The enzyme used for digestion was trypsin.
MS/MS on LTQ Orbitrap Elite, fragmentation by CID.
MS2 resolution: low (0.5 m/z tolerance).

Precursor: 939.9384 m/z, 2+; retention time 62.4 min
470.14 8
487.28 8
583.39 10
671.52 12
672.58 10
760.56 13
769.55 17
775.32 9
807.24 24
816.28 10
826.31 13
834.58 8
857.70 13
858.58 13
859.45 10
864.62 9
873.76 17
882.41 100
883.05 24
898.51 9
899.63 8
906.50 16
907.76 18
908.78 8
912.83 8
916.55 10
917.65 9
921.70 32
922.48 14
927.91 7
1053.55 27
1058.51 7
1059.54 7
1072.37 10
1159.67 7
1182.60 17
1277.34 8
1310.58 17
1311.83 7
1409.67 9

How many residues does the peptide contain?
Peptide length = 15 residues.

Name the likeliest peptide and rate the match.
DPEQVQEFVSHSWYK - 0.99

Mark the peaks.
583.39 = y4+ | 807.24 = y6+ | 906.50 = y7+ | 1053.55 = y8+ | 1182.60 = y9+ | 1310.58 = y10+ | 1409.67 = y11+ | 769.55 = y12++ | 882.41 = y14++ | 470.14 = b4+ | 826.31 = b7+ | 1072.37 = b9+ | 1159.67 = b10+ | 760.56 = y12-H2O++

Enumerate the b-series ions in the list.
b4, b7, b9 and b10.